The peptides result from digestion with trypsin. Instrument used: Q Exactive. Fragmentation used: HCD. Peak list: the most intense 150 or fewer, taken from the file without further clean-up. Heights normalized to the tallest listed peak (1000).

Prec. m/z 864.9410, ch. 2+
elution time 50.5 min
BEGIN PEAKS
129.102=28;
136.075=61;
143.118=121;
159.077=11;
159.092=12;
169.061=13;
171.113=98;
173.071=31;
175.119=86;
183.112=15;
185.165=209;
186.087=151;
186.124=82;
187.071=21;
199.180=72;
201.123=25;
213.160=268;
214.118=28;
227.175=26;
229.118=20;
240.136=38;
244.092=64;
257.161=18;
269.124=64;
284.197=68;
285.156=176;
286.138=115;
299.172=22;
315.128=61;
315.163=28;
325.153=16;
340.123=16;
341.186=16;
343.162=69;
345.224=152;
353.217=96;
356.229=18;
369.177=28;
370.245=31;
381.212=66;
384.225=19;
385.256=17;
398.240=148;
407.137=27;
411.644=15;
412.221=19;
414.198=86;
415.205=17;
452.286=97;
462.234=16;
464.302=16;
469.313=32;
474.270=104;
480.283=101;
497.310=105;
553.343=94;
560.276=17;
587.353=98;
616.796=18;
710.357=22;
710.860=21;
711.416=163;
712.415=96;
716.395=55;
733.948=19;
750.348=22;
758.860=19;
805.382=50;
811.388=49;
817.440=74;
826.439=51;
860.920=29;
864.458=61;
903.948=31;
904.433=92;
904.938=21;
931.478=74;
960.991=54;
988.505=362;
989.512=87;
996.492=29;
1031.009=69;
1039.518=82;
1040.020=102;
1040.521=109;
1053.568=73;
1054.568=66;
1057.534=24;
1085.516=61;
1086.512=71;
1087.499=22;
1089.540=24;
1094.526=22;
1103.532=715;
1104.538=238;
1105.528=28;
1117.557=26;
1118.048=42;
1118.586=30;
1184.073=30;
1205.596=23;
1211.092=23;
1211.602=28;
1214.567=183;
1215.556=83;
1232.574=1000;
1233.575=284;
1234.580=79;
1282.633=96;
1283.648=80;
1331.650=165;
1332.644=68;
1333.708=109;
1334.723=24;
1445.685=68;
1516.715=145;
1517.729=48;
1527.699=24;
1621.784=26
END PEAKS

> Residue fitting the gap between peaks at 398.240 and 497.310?
The gap amounts to 99.070; the matching residue is valine (V) at residue mass 99.068.

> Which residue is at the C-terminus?
R, that is, arginine.

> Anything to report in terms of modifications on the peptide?
Yes, it bears deamidation on N7.

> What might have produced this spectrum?
1) LVANVEN[Deamidated]GNTELEGLR - 0.99

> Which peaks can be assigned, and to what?
y1 at 175.119, y3 at 345.224, y4 at 474.270, y5 at 587.353, y6 at 716.395, y7 at 817.440, y8 at 931.478, y9 at 988.505, y10 at 1103.532, y11 at 1232.574, y11++ at 616.796, y12 at 1331.650, y13 at 1445.685, y14 at 1516.715, y14++ at 758.860, b2 at 213.160, b3 at 284.197, b4 at 398.240, b5 at 497.310, y10-H2O at 1085.516, y10-NH3 at 1086.512, y11-H2O at 1214.567, y14-NH3++ at 750.348, b4-NH3 at 381.212, b5-NH3 at 480.283, a2 at 185.165, a4 at 370.245, a5 at 469.313, int. VA-CO at 143.118, int. EG-CO at 159.077, int. EG-H2O at 169.061, int. VA at 171.113, int. AN at 186.087, int. NV-CO at 186.124, int. EG at 187.071, int. VE-CO at 201.123, int. NV at 214.118, int. VE at 229.118, int. VAN at 285.156, int. NVE-H2O at 325.153, int. NVE at 343.162, int. VANV at 384.225, int. ANVE at 414.198, int. ANVE iso1 at 415.205, y9 iso1 at 989.512, y10 iso1 at 1104.538, y11 iso1 at 1233.575, y11 iso2 at 1234.580, y12 iso1 at 1332.644, y14 iso1 at 1517.729

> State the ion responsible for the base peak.
m/z: 1232.574 | Ion: y11 | Description: the last 11 residues (ENGNTELEGLR), charge 1+

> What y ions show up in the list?
y1, y3, y4, y5, y6, y7, y8, y9, y10, y11, y12, y13 and y14.

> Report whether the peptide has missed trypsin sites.
No site was missed.

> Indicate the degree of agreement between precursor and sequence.
The calculated m/z comes out at 864.9418, for an error of -0.9 ppm.